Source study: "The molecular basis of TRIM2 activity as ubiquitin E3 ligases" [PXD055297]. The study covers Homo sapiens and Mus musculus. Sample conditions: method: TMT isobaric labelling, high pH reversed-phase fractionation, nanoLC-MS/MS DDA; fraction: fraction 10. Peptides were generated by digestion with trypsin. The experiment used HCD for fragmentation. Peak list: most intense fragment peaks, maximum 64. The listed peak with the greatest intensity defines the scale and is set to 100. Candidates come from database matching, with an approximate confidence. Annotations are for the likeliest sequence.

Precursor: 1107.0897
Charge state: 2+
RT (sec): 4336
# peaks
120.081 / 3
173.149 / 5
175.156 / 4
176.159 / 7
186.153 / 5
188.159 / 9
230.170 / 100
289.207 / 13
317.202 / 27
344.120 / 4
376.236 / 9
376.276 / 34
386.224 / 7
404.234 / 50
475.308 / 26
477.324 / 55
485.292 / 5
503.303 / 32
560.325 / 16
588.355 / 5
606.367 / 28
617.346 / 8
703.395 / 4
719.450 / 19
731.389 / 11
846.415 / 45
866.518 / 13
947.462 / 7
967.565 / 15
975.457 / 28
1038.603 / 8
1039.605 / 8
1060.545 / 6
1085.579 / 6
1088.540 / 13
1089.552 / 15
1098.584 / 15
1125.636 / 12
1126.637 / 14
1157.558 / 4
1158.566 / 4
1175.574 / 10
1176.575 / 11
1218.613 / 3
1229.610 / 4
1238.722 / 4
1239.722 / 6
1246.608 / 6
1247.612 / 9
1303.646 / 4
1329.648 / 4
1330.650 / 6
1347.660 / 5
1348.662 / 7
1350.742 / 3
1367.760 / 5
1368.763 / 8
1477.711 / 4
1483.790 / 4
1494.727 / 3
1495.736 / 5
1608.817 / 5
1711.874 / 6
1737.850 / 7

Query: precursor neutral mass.
From (m/z − 1.00728) × 2 we get 2212.165 Da.

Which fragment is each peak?
120.081 imm(F) | 230.170 whole tag | 289.207 a1+ | 317.202 b1+ | 344.120 internal GGND | 376.236 a2+ | 376.276 y1+ | 386.224 b2-H2O+ | 404.234 b2+ | 475.308 a3+ | 477.324 y2+ | 485.292 b3-H2O+ | 503.303 b3+ | 560.325 b4+ | 588.355 y3-H2O+ | 606.367 y3+ | 617.346 b5+ | 703.395 a6+ | 719.450 y4+ | 731.389 b6+ | 846.415 b7+ | 866.518 y5+ | 947.462 a8+ | 967.565 y6+ | 975.457 b8+ | 1038.603 y7+ | 1039.605 y7+ iso1 | 1060.545 a9+ | 1088.540 b9+ | 1089.552 b9+ iso1 | 1098.584 precursor-NH3++ | 1125.636 y8+ | 1126.637 y8+ iso1 | 1157.558 b10-H2O+ | 1158.566 b10-H2O+ iso1 | 1175.574 b10+ | 1176.575 b10+ iso1 | 1218.613 a11+ | 1238.722 y9+ | 1239.722 y9+ iso1 | 1246.608 b11+ | 1247.612 b11+ iso1 | 1329.648 b12-H2O+ | 1330.650 b12-H2O+ iso1 | 1347.660 b12+ | 1348.662 b12+ iso1 | 1350.742 y10-NH3+ | 1367.760 y10+ | 1368.763 y10+ iso1 | 1477.711 b13-NH3+ | 1494.727 b13+ | 1495.736 b13+ iso1

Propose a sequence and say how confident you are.
[TMT6plex]-SSVGGNDELSATFLETK[TMT6plex] - 0.99

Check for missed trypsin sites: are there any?
There are none.